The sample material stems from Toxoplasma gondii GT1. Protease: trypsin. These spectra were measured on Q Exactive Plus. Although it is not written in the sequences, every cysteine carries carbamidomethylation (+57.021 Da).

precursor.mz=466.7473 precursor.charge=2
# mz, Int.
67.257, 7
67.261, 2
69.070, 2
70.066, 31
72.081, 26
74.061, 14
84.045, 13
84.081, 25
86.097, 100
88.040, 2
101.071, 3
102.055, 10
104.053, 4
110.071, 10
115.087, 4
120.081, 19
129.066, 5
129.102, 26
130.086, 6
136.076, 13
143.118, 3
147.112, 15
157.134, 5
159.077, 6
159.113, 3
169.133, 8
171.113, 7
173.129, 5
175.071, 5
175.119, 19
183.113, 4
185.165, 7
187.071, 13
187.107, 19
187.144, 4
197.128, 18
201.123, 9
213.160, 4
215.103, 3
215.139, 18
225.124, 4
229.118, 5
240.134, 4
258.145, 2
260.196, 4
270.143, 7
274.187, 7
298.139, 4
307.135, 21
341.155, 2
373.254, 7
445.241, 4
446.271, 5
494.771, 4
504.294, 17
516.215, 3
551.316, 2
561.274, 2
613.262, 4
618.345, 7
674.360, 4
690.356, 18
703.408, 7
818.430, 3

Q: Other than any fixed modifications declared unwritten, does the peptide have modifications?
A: Negative.

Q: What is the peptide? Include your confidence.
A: EIGEMVVR (99%)

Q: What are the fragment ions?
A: 72.081: immonium V | 84.045: immonium E-H2O | 86.097: immonium L/I | 102.055: a1 | 104.053: immonium M | 175.119: y1 | 215.139: a2 | 225.124: b2-H2O | 274.187: y2 | 373.254: y3 | 504.294: y4 | 690.356: y6

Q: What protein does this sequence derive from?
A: Toxolysin TLN4 (TGGT1_206510, S7UUS1), residues 474 to 481.